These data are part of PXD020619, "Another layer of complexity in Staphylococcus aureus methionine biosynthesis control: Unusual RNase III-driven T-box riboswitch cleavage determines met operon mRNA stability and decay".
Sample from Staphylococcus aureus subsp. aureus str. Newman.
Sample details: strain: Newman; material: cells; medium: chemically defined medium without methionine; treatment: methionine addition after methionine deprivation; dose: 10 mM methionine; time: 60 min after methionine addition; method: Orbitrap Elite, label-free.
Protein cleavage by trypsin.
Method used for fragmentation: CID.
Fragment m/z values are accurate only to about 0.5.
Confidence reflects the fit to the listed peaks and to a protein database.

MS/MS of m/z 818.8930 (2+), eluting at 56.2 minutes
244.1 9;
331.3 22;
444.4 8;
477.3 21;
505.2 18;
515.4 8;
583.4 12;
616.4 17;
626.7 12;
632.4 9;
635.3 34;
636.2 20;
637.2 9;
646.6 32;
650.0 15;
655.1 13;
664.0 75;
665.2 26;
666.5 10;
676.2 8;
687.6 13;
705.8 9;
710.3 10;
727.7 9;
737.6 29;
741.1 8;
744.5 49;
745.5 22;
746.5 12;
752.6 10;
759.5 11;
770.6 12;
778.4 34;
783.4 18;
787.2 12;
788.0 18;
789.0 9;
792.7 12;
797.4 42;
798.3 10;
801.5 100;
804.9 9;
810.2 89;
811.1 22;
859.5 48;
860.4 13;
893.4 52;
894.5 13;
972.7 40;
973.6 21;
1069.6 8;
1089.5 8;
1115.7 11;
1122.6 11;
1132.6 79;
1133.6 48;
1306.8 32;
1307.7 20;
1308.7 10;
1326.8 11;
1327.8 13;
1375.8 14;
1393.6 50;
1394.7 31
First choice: YFGHC[Carbamidomethyl]IDQTALSPK
How sure: 99%
Calculated mass: 1635.7715 Da
Precursor error: -0.0 ppm
Backbone bonds with an ion: 12 of 13
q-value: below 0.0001
Protein: DNA polymerase III PolC-type (polC, A6QGG4)
Fragment ions: 244.1 -> y2, 331.3 -> y3, 444.4 -> y4, 515.4 -> y5, 616.4 -> y6, 744.5 -> y7, 859.5 -> y8, 972.7 -> y9, 1132.6 -> y10, 635.3 -> y11++, 1326.8 -> y12, 664.0 -> y12++, 737.6 -> y13++, 505.2 -> b4, 778.4 -> b6, 893.4 -> b7, 1122.6 -> b9, 1306.8 -> b11, 1393.6 -> b12, 1375.8 -> b12-H2O, 477.3 -> a4, 810.2 -> p-H2O++, 745.5 -> y7 isotope, 860.4 -> y8 isotope, 894.5 -> b7 isotope, 973.6 -> y9 isotope, 1133.6 -> y10 isotope, 1307.7 -> b11 isotope, 1394.7 -> b12 isotope